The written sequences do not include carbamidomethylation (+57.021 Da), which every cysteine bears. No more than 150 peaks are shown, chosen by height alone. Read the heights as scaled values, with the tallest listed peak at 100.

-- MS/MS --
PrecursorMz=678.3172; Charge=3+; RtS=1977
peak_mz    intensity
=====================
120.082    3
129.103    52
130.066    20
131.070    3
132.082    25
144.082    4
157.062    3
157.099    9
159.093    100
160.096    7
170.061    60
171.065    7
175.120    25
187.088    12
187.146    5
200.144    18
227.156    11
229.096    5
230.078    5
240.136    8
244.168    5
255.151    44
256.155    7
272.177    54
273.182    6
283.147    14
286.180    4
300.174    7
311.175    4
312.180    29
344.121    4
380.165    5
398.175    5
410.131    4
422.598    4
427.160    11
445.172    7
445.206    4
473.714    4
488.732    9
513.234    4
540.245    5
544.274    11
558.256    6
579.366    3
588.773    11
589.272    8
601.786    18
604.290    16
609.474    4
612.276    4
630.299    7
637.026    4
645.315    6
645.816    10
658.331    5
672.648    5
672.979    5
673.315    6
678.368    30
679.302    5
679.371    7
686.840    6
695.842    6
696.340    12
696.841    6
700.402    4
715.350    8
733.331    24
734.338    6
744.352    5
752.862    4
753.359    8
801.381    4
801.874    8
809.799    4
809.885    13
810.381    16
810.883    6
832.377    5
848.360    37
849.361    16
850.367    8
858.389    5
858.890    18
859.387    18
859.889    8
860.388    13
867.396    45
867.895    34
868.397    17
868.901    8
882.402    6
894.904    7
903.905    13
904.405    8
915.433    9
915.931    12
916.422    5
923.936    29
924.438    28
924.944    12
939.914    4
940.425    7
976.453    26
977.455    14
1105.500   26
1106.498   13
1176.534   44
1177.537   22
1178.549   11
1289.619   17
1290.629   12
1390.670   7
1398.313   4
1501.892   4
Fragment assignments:
mz,ion
175.120,y1
312.180,y2
604.290,y4
733.331,y5
848.360,y6
976.453,y7
488.732,y7^2+
1105.500,y8
1176.534,y9
588.773,y9^2+
1289.619,y10
645.315,y10^2+
1390.670,y11
695.842,y11^2+
752.862,y12^2+
809.885,y13^2+
867.396,y14^2+
923.936,y15^2+
300.174,b2
686.840,y11-18^2+
744.352,y12-17^2+
858.389,y14-18^2+
858.890,y14-17^2+
915.433,y15-17^2+
272.177,a2
672.648,parent-17^3+
229.096,internal-NN
230.078,internal-DN
286.180,internal-TLA
344.121,internal-DNN
445.172,internal-DNNT
159.093,Imm-W
160.096,Imm-W iso1
273.182,a2 iso1
589.272,y9^2+ iso1
645.816,y10^2+ iso1
672.979,parent-17^3+ iso1
673.315,parent-17^3+ iso2
734.338,y5 iso1
810.381,y13^2+ iso1
810.883,y13^2+ iso2
849.361,y6 iso1
850.367,y6 iso2
859.387,y14-17^2+ iso1
859.889,y14-17^2+ iso2
860.388,y14-17^2+ iso3
867.895,y14^2+ iso1
868.397,y14^2+ iso2
868.901,y14^2+ iso3
915.931,y15-17^2+ iso1
924.438,y15^2+ iso1
924.944,y15^2+ iso2
977.455,y7 iso1
1106.498,y8 iso1
1177.537,y9 iso1
1178.549,y9 iso2
1290.629,y10 iso1
Candidates, best first:
1) WLDNNTLAEKDEYEHR (almost certain, 99%)
Modifications: none
Calculated monoisotopic mass: 2031.9286 Da
Matched intensity: 61%
Bonds covered: 14 of 15
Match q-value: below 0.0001
Measured neutral mass: 2031.930 Da

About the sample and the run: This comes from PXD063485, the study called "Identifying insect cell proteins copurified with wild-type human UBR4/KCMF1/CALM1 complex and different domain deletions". Taxon: Trichoplusia ni. Digestion enzyme: trypsin. The peptide ions were fragmented by HCD; the mass spectrometer was Orbitrap Exploris 480.